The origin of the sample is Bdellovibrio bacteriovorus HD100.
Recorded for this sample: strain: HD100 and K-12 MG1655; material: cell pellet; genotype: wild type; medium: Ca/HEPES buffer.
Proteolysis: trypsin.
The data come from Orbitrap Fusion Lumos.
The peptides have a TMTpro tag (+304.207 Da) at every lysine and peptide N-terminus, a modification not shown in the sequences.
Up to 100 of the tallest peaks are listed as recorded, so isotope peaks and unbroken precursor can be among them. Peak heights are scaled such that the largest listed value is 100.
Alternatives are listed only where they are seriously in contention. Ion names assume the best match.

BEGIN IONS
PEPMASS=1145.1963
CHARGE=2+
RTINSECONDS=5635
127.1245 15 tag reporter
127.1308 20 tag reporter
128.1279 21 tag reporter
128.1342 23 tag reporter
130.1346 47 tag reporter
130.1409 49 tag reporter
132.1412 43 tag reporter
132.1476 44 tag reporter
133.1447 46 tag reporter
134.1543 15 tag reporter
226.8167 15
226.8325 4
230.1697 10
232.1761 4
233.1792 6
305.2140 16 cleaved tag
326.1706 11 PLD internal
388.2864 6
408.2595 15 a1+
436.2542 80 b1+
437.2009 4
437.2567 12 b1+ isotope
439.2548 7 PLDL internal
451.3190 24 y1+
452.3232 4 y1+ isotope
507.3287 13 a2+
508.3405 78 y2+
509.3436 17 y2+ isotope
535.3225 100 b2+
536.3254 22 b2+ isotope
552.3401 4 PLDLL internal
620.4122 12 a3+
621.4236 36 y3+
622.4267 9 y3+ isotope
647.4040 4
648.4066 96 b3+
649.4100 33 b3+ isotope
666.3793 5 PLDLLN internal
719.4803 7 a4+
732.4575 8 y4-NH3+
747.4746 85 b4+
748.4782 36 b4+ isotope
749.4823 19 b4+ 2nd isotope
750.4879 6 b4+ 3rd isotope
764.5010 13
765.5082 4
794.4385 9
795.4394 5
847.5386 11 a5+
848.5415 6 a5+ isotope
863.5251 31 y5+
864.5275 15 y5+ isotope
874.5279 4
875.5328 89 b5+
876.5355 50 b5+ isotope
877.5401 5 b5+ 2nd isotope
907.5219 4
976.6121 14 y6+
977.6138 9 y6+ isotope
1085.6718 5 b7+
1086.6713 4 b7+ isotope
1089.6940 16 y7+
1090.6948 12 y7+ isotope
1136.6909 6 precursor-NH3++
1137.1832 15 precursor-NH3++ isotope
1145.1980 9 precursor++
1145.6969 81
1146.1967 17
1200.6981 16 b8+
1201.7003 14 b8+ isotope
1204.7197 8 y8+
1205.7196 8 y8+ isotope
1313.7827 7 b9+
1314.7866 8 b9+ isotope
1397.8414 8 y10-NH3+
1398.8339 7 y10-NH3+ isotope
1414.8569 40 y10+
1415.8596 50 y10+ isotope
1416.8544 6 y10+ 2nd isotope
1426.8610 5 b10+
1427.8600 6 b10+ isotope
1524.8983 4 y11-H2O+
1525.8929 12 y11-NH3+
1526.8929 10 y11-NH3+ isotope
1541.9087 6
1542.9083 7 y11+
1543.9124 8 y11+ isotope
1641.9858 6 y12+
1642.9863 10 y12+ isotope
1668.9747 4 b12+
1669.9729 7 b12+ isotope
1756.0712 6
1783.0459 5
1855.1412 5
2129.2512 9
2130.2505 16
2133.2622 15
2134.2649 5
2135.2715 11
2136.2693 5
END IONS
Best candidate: MVIVQPLDLLNQIGK, 99%
Modifications: only the fixed ones
Formula: C92[13C]14H183N21[15N]4O27S
Monoisotopic mass: 2288.3787 Da
Bonds covered: 12 of 14
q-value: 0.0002
Protein: Small ribosomal subunit protein uS9 (rpsI, Q6MQH4)
Location: 48-62
Organism: Bdellovibrio bacteriovorus
Order not shown by the fragments: P6-L7, N11-Q12